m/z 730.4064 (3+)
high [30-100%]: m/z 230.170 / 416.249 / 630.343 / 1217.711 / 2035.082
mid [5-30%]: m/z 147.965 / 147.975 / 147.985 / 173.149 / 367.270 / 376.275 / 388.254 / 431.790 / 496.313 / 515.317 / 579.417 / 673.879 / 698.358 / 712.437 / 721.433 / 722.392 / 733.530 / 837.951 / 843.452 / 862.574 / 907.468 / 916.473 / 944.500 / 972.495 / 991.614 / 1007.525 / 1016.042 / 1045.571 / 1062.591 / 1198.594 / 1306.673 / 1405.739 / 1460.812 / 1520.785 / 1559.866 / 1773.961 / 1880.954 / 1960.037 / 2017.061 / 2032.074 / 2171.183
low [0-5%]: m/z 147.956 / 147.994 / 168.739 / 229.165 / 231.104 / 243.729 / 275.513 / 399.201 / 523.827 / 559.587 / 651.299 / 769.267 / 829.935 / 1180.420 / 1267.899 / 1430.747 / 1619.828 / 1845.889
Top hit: [TMT6plex]-WVDVNEPEEEK[TMT6plex]K[TMT6plex] - 99%
Formula: C90[13C]12H160N19[15N]3O30; Theoretical neutral mass: 2188.1984 Da; Error: -0.5 ppm; Share of listed intensity explained: 59%; Observed mass: 2188.197 Da
Peak labels: 230.17 (intact tag), 367.27 (y_2++), 376.28 (y_1+), 388.25 (a_1+), 416.25 (b_1+), 431.79 (y_3++), 496.31 (y_4++), 515.32 (b_2+), 630.34 (b_3+), 673.88 (y_7++), 722.39 (y_8-NH3++), 733.53 (y_2+), 837.95 (y_10++), 843.45 (b_5+), 862.57 (y_3+), 907.47 (b_11++), 944.50 (a_6+), 972.50 (b_6+), 991.61 (y_4+), 1198.59 (b_8+), 1217.71 (y_6+), 1460.81 (y_8+), 1559.87 (y_9+), 1773.96 (y_11+)

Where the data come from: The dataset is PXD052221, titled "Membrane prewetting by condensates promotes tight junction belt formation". The sample was sourced from Canis lupus familiaris. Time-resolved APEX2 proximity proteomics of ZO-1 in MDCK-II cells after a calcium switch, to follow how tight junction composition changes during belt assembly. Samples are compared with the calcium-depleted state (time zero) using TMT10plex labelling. Recorded for this sample: strain: MDCK-II. The protein sample was treated with trypsin for digestion. Data were collected on Orbitrap Fusion Lumos.